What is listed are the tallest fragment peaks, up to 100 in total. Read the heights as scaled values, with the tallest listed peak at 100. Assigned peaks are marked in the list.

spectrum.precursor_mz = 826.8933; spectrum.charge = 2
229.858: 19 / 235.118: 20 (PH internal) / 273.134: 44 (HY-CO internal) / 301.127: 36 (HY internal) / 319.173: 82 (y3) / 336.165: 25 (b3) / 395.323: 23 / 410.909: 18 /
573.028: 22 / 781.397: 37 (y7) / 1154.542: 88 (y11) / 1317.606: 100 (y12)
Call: TPHYGSQTPLHDGSR
Probability: 0.90
Not ruled out: none
Chemical formula: C70H105N23O24; Share of listed intensity explained: 84%; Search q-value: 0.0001; Protein match: Transcription elongation factor SPT5 (SUPT5H, O00267); Position in protein: 799-813; Protein's organism: Homo sapiens; Measured neutral mass: 1651.772 Da

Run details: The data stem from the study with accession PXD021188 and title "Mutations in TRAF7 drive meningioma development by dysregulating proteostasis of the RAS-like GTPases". Derived from Homo sapiens. Experimental condition: material: primary meningeal cells; extract: tryptic digest, total proteome. The digestion used trypsin. Note that the instrument was Q Exactive HF.